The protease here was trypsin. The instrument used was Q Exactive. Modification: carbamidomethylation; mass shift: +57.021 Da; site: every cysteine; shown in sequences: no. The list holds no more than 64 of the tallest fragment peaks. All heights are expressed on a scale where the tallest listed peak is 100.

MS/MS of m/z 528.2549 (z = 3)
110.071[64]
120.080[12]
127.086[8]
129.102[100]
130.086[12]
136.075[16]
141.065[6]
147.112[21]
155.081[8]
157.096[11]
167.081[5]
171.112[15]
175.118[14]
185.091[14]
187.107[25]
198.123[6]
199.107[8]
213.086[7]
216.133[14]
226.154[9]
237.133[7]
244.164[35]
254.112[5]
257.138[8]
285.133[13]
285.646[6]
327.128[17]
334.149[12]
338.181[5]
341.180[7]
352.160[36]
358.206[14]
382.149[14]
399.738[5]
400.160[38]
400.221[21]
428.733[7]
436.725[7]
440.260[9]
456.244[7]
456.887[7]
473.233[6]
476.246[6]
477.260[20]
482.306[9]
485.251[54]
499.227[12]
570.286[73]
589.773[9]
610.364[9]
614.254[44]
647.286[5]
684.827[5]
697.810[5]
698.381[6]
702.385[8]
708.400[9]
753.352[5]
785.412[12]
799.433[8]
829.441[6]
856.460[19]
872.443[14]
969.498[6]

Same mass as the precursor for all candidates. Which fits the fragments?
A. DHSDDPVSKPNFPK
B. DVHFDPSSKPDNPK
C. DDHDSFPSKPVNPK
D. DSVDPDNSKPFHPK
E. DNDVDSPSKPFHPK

Candidate B. Matched b and y ions by option: 2 for A, 16 for B, 3 for C, 2 for D and 3 for E.

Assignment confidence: 99%
Ions assigned: y(1) at 147.112, y(2) at 244.164, y(3) at 358.206, y(4) at 473.233, y(5) at 570.286, y(5)^2 at 285.646, y(6) at 698.381, y(7) at 785.412, y(8) at 872.443, y(8)^2 at 436.725, y(9) at 969.498, y(9)^2 at 485.251, y(12)^2 at 684.827, y(12)^3 at 456.887, b(3) at 352.160, b(4) at 499.227, b(5) at 614.254, y(1)-18 at 129.102, y(1)-17 at 130.086, y(2)-18 at 226.154, y(3)-17 at 341.180, y(9)-18^2 at 476.246, b(3)-18 at 334.149, a(2) at 187.107, internal-PS-28 at 157.096, internal-PS-18 at 167.081, internal-PS at 185.091, internal-SK-18 at 198.123, internal-DP at 213.086, internal-SK at 216.133, internal-VH at 237.133, internal-HF-28 at 257.138, internal-HF at 285.133, internal-PDN at 327.128, internal-HFD at 400.160, imm H at 110.071, imm F at 120.080